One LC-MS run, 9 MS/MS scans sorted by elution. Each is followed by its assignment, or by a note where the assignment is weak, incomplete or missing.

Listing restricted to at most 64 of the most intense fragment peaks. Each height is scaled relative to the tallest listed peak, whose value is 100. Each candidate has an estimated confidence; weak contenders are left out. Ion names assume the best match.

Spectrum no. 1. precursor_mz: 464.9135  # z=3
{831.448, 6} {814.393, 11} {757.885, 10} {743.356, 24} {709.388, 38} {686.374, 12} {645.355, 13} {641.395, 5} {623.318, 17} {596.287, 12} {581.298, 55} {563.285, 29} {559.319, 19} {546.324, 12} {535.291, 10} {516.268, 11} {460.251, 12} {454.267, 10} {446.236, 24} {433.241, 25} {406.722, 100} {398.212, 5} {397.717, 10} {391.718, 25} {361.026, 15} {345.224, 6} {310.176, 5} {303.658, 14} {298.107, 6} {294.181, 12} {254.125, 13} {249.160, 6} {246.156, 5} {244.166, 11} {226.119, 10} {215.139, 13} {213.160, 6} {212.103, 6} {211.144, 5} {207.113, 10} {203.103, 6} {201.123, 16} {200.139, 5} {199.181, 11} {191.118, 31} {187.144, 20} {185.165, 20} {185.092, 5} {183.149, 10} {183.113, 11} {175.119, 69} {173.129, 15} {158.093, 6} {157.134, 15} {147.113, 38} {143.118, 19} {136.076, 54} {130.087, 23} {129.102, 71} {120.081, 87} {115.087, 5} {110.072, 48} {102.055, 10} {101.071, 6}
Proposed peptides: no peptide assigned
Precursor neutral mass: 1391.719 Da

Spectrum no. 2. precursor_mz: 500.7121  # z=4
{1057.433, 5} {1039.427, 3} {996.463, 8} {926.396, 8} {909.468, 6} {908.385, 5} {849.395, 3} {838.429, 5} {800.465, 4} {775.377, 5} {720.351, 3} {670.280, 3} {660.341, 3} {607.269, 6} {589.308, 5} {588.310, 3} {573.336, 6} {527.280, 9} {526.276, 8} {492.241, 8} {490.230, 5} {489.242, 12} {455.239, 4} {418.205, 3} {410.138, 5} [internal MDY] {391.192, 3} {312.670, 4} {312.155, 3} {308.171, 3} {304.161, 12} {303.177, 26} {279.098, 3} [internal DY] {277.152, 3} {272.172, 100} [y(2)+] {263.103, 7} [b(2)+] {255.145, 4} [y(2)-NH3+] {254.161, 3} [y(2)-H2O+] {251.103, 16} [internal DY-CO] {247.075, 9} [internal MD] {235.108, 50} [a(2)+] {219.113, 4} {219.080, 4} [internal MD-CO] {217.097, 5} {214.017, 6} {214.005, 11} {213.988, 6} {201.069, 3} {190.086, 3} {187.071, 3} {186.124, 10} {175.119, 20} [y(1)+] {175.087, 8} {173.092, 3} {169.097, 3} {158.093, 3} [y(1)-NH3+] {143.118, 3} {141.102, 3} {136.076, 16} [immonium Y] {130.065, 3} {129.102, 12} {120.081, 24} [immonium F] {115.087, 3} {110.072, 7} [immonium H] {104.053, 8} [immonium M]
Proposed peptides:
1. DFMDYMGAQHSDSKDPR (0.60)
Precursor neutral mass: 1998.819 Da
Likely also present: LGHFAPVDAVADQR (3+, m/z 499.26): y(2)+ (303.18), b(3)+ (308.17), y(3)+ (418.21), b(4)+ (455.24), y(4)+ (489.24), b(5)+ (526.28), y(5)+ (588.31)

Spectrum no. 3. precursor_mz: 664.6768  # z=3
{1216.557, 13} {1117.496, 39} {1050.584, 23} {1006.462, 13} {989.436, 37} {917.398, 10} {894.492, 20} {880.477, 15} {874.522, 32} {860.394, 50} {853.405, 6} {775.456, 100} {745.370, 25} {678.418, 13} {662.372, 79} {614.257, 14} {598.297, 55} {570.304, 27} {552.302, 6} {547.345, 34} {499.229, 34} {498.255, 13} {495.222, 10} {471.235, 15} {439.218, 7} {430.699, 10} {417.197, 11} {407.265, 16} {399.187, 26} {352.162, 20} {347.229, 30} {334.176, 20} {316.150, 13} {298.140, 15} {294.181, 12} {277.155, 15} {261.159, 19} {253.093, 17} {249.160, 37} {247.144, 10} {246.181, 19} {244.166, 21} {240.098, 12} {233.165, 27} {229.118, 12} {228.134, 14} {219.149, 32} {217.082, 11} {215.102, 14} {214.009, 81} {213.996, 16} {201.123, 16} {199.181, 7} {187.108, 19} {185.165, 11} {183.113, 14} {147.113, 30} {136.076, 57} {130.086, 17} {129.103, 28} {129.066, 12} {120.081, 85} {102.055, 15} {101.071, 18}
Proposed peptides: none found
Precursor neutral mass: 1991.009 Da
Part of the spectrum fits: FVDHVFDEQVIDSLTVK (3+, m/z 664.34): y(1)+ (147.11), y(2)+ (246.18), b(2)+ (247.14), y(3)+ (347.23), b(4)+ (499.23), y(5)+ (547.35), b(5)+ (598.30), y(6)+ (662.37), b(6)+ (745.37), y(7)+ (775.46), b(7)+ (860.39), y(8)+ (874.52), b(8)+ (989.44), b(9)+ (1117.50), b(10)+ (1216.56)

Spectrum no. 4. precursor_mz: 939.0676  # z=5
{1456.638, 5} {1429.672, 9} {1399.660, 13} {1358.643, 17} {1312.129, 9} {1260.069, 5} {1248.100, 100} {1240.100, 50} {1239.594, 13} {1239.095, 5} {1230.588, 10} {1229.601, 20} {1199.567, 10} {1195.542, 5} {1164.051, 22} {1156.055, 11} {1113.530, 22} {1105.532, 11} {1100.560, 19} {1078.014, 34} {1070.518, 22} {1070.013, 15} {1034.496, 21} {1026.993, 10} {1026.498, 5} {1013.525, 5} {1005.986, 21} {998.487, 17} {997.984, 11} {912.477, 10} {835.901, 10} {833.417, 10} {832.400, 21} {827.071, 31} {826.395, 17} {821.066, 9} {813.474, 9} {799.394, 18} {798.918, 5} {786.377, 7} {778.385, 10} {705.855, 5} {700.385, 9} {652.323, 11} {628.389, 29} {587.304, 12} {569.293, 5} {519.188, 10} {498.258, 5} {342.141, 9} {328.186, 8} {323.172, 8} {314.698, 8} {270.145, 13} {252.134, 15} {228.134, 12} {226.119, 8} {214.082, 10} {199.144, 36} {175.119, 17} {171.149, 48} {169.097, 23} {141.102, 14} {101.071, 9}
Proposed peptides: no peptide assigned
Precursor neutral mass: 4690.302 Da
Part of the spectrum fits: M(ox)EGNAEESTLFC(cam)FAVR (2+, m/z 938.91): y(1)+ (175.12), b(5)+ (519.19), y(5)+ (652.32), y(6)+ (799.39), y(7)+ (912.48), y(8)+ (1013.53), y(9)+ (1100.56), y(10)+ (1229.60), y(11)+ (1358.64), y(12)+ (1429.67)

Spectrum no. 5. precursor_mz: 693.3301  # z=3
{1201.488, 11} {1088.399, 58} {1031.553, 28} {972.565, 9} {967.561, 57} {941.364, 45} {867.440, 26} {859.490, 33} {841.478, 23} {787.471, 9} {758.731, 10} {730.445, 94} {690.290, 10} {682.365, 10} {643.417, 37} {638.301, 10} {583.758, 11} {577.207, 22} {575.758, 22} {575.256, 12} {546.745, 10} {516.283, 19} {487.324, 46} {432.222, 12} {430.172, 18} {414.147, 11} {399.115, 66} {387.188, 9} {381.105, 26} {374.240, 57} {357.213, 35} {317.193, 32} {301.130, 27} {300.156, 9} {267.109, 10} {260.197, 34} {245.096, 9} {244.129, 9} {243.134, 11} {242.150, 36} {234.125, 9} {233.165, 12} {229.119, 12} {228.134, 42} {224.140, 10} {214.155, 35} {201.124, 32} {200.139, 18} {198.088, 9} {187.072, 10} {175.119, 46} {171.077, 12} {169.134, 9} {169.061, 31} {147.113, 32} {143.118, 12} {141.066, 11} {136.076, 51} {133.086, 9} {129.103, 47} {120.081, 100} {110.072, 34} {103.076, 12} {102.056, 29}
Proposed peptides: unknown
Precursor neutral mass: 2076.968 Da

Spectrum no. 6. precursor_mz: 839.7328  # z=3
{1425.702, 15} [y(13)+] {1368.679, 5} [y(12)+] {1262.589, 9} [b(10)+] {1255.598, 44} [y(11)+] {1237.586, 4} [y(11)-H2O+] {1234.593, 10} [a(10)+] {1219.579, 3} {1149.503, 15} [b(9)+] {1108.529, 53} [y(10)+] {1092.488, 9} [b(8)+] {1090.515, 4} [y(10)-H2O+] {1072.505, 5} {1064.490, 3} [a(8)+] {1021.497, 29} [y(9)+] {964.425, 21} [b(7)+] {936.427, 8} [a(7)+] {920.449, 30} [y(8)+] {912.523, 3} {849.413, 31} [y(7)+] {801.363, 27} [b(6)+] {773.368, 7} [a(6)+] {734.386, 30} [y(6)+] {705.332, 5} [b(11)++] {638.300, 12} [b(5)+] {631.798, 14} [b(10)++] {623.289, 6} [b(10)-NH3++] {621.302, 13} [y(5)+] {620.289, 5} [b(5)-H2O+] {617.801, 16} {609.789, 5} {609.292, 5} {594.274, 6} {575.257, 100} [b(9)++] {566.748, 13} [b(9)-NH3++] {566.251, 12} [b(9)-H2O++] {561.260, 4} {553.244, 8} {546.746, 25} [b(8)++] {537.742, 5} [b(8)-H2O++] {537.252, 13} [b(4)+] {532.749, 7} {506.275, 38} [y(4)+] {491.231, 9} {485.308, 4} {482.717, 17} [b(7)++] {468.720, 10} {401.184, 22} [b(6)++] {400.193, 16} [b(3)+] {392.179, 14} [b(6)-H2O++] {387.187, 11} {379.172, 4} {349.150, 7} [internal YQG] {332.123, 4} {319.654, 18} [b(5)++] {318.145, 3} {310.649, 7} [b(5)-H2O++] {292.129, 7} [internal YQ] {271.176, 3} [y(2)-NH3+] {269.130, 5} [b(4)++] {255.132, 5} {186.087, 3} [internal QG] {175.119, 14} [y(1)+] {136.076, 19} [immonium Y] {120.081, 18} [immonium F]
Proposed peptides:
1. RQDHTYYQGLFSTADLDSMLR (0.99)
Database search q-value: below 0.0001
Precursor neutral mass: 2516.177 Da
Order taken from the database: R1-D3, S18-L20

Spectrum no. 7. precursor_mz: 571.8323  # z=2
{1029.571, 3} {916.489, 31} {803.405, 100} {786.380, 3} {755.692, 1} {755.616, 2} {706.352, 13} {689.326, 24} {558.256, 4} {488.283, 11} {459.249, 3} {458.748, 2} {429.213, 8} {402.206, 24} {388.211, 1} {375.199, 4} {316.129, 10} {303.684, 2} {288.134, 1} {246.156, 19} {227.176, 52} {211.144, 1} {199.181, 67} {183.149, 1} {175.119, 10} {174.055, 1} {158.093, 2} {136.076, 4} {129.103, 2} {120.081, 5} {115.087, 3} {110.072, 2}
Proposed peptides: no confident match
Precursor neutral mass: 1141.650 Da

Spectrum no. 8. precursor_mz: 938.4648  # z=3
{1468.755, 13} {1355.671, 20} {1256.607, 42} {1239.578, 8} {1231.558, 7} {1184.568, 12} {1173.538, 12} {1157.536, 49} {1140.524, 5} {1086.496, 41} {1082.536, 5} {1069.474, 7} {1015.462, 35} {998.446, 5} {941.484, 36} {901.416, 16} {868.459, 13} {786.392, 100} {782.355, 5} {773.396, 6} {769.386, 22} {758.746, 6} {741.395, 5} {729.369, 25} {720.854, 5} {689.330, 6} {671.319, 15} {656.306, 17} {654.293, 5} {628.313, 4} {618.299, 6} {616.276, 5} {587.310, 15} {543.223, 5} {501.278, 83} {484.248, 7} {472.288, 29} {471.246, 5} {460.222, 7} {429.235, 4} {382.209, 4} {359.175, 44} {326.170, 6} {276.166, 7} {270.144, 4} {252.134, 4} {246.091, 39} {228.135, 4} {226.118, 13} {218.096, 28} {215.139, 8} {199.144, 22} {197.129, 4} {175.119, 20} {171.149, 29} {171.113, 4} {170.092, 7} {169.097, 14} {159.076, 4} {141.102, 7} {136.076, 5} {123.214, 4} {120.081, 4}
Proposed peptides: no confident match
Precursor neutral mass: 2812.373 Da

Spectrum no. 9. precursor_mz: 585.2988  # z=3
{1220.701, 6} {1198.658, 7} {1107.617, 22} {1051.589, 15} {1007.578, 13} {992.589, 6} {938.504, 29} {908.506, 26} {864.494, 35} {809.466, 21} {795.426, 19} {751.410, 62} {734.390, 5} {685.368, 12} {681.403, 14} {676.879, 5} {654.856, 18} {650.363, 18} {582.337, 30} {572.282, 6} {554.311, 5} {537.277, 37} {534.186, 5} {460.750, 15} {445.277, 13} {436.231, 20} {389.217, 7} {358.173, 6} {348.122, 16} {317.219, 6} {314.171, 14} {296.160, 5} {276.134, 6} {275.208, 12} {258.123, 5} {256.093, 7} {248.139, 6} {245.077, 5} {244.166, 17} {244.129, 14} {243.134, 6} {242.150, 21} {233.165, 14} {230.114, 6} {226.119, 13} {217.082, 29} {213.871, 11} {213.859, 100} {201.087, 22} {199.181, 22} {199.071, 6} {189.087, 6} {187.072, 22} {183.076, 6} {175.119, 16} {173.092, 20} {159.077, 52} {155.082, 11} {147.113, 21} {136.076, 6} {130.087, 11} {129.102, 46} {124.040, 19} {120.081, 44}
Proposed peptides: unassigned
Precursor neutral mass: 1752.875 Da
Part of the spectrum fits: EALIQFLEQVHQGIK (3+, m/z 584.99): y(1)+ (147.11), b(2)+ (201.09), b(3)+ (314.17), y(3)+ (317.22), y(4)+ (445.28), y(5)+ (582.34), y(6)+ (681.40), y(7)+ (809.47), y(8)+ (938.50), y(9)+ (1051.59), y(10)+ (1198.66)

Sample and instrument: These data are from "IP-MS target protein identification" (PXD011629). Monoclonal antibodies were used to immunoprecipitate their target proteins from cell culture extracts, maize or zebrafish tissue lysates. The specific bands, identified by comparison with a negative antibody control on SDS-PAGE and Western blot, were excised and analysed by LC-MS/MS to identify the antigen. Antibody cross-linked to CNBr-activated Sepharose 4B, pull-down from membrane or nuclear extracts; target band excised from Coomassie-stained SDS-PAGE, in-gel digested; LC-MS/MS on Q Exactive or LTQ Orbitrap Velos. Conditions of this sample: material: SDS-PAGE gel band of immunoprecipitate; treatment: immunoprecipitation with monoclonal antibody; extract: antibody pull-down, in-gel digest. The proteins underwent trypsin digestion. Note that fragmentation was by HCD.